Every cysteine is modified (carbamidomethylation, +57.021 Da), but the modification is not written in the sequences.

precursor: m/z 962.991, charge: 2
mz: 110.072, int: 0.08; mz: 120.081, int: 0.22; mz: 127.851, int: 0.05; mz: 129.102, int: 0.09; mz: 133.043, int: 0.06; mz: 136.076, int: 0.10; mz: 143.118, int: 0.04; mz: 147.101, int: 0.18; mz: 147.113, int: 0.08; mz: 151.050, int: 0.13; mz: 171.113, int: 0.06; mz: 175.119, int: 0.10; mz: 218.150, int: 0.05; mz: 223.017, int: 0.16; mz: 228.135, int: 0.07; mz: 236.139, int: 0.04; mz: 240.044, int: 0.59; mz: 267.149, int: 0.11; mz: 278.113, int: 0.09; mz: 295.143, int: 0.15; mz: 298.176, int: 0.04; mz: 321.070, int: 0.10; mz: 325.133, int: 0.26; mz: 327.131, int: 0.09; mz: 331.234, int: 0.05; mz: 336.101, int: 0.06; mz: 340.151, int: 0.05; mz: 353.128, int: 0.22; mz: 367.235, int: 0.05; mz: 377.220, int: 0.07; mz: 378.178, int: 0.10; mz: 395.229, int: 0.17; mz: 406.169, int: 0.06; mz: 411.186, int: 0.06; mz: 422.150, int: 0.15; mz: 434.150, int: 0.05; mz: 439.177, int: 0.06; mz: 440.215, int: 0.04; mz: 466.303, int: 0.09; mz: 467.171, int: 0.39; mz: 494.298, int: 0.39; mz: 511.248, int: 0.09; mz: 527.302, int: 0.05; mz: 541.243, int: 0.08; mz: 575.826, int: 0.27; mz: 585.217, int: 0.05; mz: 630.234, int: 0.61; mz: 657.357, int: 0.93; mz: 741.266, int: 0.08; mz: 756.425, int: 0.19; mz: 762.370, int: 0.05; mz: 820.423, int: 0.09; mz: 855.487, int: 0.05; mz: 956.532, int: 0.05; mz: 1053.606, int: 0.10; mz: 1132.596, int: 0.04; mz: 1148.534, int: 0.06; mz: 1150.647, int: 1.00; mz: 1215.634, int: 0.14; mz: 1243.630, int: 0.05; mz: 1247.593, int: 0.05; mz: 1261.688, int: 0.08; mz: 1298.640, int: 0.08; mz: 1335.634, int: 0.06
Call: FFVGVQVDVTAQSTSPDK
Assignment confidence: fairly confident
Modified residues: none
Elemental formula: C86H133N21O29
Explained intensity: 9%
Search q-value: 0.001
From protein: Phototropin (PHOT, Q8LPD9)
Protein positions: 308-325
Taxon: Chlamydomonas reinhardtii
Residues the ladder does not order: V3-Q6, D8-A11, Q12-D17
Peak labels:
120.08	immonium F
295.14	b2
267.15	a2
129.10	y1-H2O
147.11	y1
1148.53	y11
1247.59	y12
762.37	y7

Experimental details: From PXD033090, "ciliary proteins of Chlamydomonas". Sample from Chlamydomonas reinhardtii. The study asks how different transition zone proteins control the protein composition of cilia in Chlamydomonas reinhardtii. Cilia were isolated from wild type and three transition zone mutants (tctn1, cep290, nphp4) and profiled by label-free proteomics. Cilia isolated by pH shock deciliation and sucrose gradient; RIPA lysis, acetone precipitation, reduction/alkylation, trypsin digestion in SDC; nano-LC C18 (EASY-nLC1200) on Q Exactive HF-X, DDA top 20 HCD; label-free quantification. Recorded for this sample: strain: 21gr (CC-1690, mt+); genotype: wild type; material: cilia. Enzyme used for proteolysis: trypsin. These are HCD spectra.